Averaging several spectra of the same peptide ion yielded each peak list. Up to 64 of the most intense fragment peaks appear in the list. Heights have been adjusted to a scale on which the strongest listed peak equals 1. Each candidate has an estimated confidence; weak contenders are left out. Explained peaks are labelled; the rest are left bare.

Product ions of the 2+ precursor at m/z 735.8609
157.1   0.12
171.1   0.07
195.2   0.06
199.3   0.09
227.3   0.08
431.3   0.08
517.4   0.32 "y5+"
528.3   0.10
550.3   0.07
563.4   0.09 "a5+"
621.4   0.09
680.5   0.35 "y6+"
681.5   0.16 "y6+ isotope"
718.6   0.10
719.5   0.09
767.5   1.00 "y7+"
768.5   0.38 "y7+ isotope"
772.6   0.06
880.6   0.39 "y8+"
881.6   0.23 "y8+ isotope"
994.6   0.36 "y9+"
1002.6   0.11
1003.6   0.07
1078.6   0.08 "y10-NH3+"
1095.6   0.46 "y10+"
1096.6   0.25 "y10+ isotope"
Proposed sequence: LDM[+15.9949]TNLSYGELAK, probability 0.99
Calculated mass: 1469.7072 Da
Intensity explained: 77%
Cleavages seen: 6 of 12

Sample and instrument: Sample from Zea mays. MS2 fragmentation method: HCD. The fragment scans are low resolution (about ±0.5 m/z).